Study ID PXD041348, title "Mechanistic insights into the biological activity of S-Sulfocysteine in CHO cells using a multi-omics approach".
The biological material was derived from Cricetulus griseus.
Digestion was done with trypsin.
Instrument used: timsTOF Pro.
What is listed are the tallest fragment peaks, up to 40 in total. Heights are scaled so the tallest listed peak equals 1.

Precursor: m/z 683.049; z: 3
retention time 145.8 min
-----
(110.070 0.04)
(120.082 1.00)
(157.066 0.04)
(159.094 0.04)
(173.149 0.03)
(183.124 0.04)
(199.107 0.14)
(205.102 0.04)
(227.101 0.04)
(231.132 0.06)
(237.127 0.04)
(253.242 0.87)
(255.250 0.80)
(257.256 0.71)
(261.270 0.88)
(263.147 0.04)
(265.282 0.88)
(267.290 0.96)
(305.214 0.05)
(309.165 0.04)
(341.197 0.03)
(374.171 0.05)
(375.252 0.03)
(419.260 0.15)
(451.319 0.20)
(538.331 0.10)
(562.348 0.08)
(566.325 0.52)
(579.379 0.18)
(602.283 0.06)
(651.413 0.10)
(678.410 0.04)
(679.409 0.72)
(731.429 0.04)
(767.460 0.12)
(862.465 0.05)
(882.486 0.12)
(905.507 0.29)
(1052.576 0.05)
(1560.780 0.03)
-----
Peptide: [+304.2071]-NFLPEFLDSTQK[+304.2071] [very high, 99%]
Calculated mass: 2046.1283 Da | Share of listed intensity explained: 39% | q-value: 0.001 | Source protein: Leukocyte elastase inhibitor (Serpinb1, G3GWX6) | Protein positions: 99-110 | Species: Cricetulus griseus
Assigned peaks: 120.08 imm F | 305.21 whole tag | 374.17 internal PEF | 419.26 b(1) | 451.32 y(1) | 538.33 a(2) | 562.35 y(2)-NH3 | 566.33 b(2) | 579.38 y(2) | 602.28 internal PEFLD | 651.41 a(3) | 679.41 b(3) | 767.46 y(4) | 882.49 y(5) | 905.51 b(5) | 1052.58 b(6)